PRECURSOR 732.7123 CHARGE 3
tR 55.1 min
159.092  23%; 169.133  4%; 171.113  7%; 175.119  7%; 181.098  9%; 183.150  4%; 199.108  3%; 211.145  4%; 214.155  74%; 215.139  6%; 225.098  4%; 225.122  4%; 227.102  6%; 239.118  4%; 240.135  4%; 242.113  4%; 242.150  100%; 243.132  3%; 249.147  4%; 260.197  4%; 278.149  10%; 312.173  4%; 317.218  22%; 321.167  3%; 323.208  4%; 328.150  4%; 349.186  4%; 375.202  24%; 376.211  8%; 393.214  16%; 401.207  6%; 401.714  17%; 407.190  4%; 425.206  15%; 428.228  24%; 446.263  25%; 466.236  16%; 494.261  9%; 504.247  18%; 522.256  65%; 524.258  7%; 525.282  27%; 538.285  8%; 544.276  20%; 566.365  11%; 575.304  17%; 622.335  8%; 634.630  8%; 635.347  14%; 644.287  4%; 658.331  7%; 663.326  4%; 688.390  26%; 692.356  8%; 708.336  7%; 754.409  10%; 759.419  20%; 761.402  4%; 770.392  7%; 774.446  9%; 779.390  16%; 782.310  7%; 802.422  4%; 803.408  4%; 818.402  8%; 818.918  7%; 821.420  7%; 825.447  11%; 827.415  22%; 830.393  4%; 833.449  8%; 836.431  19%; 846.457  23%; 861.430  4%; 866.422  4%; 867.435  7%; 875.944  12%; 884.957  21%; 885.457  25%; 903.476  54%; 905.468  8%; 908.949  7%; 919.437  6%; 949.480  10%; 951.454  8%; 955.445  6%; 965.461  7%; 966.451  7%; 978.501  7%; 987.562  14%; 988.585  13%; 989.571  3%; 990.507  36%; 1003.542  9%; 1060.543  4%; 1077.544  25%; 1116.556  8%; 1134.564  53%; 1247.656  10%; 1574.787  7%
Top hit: (+57.02)-IAWPPPTELGSSGSALEEGIK
ID confidence: 90%
Alternatives: none close
Molecular formula: C98H154N24O33
Precursor error: +1.8 ppm
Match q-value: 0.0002
Source protein: LIM domain and actin-binding protein 1 (LIMA1, Q9UHB6)
Location: 530-550
Protein's organism: Homo sapiens
Neutral mass: 2195.115 Da
Fragment ions: 260.197 y2 +IK | 317.218 y3 +G | 446.263 y4 +E | 575.304 y5 +E | 688.390 y6 +L | 759.419 y7 +A | 846.457 y8 +S | 903.476 y9 +G | 990.507 y10 +S | 1077.544 y11 +S | 1134.564 y12 +G | 1247.656 y13 +L | 1574.787 y16 +PTE | 836.431 y17 2+ +P | 884.957 y18 2+ +P | 171.113 b1 +(+57.02)-I | 242.150 b2 +A | 428.228 b3 +W | 525.282 b4 +P | 622.335 b5 +P | 949.480 b8 +PTE | 885.457 y9-H2O | 1116.556 y12-H2O | 779.390 y16-NH3 2+ | 827.415 y17-H2O 2+ | 875.944 y18-H2O 2+ | 802.422 b7-H2O | 214.155 a2 | 181.098 int PT-H2O | 199.108 int PT | 215.139 int EL-CO | 225.122 int EL-H2O | 243.132 int EL | 328.150 int PTE | 393.214 int PPPT | 401.207 int TELG | 425.206 int PPTE | 522.256 int PPPTE | 538.285 int PPTEL | 159.092 Imm-W

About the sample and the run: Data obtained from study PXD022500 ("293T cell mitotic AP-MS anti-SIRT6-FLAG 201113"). Sample organism: Homo sapiens. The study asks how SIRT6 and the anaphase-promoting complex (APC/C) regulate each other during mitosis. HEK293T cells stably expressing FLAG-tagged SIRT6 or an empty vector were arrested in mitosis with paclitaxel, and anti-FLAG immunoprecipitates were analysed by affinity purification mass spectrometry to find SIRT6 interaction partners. Sample conditions: strain: HEK293T; material: cells; treatment: paclitaxel (mitotic arrest); time: mitosis; medium: DMEM with 10% fetal bovine serum; extract: anti-FLAG immunoprecipitation, in-gel digest. Cleavage enzyme: trypsin. The fragmentation method was HCD, and the measurements were made on Q Exactive HF.